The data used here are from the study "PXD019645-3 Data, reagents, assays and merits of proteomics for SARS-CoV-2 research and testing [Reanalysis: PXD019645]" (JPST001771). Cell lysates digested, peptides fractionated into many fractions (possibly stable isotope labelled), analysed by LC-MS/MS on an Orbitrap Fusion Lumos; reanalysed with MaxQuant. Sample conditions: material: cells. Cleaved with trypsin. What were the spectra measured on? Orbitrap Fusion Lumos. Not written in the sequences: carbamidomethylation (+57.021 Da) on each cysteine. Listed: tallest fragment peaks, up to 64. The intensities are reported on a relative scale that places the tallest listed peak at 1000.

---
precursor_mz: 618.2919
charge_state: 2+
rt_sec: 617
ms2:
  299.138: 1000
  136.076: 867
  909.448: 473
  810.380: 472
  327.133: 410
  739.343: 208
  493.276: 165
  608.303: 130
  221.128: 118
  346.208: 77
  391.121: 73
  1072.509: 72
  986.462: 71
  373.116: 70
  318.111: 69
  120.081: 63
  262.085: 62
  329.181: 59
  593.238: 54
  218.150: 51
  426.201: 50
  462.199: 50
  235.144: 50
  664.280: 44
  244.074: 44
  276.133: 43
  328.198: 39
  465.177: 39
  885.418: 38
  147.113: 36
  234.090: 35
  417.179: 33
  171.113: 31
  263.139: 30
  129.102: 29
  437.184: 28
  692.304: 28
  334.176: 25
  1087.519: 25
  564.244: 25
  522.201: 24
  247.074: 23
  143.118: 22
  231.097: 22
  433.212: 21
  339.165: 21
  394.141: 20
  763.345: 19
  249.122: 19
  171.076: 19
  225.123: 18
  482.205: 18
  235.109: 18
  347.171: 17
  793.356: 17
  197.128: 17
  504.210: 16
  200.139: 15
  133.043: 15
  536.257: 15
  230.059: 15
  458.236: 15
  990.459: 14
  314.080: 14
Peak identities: 147.113 [y1+ +K], 218.150 [y2+ +A], 346.208 [y3+ +Q], 493.276 [y4+ +F], 608.303 [y5+ +D], 739.343 [y6+ +M], 810.380 [y7+ +A], 909.448 [y8+ +V], 1072.509 [y9+ +Y], 327.133 [b2+ +YY], 426.201 [b3+ +V], 129.102 [y1-H2O+], 200.139 [y2-H2O+], 328.198 [y3-H2O+], 329.181 [y3-NH3+], 793.356 [y7-NH3+], 299.138 [a2+], 143.118 [internal VA-CO], 171.113 [internal VA], 235.144 [internal YV-CO], 247.074 [internal MD], 263.139 [internal YV], 276.133 [internal FQ], 318.111 [internal AMD], 334.176 [internal YVA], 347.171 [internal FQA], 394.141 [internal MDF], 417.179 [internal VAMD], 462.199 [internal DFQA], 465.177 [internal AMDF], 522.201 [internal MDFQ], 120.081 [immonium F], 136.076 [immonium Y]
Best hit: YYVAMDFQAK
Probability: 99%
PTMs: none | Theoretical neutral mass: 1234.5692 Da | Error: +0.0 ppm | Intensity explained: 82% | Bonds covered: 9 of 9